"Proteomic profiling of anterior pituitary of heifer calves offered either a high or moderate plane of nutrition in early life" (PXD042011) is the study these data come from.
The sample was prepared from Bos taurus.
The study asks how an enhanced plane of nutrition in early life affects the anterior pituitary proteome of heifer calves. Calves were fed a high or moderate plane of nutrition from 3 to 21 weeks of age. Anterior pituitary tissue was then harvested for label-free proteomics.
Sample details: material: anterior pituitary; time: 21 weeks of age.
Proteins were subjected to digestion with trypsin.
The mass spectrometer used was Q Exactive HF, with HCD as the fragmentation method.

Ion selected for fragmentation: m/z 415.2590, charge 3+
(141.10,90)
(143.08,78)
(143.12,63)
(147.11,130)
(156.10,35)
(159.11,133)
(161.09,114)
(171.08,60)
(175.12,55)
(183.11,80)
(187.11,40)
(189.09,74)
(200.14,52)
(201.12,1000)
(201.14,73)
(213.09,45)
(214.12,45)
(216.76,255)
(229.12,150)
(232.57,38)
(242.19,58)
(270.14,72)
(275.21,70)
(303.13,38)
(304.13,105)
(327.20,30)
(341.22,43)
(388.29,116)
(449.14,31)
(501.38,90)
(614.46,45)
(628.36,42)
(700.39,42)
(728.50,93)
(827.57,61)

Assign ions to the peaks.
{"147.11": "y(1) +K", "275.21": "y(2) +K", "388.29": "y(3) +L", "501.38": "y(4) +L", "614.46": "y(5) +I", "728.50": "y(6) +N", "827.57": "y(7) +V", "229.12": "b(2) +DL", "201.12": "a(2)", "159.11": "int. SV-CO", "161.09": "int. TS-CO", "171.08": "int. TS-H2O", "187.11": "int. SV", "189.09": "int. TS", "214.12": "int. VN", "242.19": "int. LK", "327.20": "int. VNI", "341.22": "int. NIL"}

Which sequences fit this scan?
DLTSVNILLKK
Confidence: 99%
Competing matches: n/a

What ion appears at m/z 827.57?
m/z 827.57 is y(7): the last 7 residues (VNILLKK), charge 1+.

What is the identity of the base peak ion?
m/z 201.12 is due to a(2), that is, the first 2 residues (DL), charge 1+, minus CO.

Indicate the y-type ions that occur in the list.
y1, y2, y3, y4, y5, y6 and y7.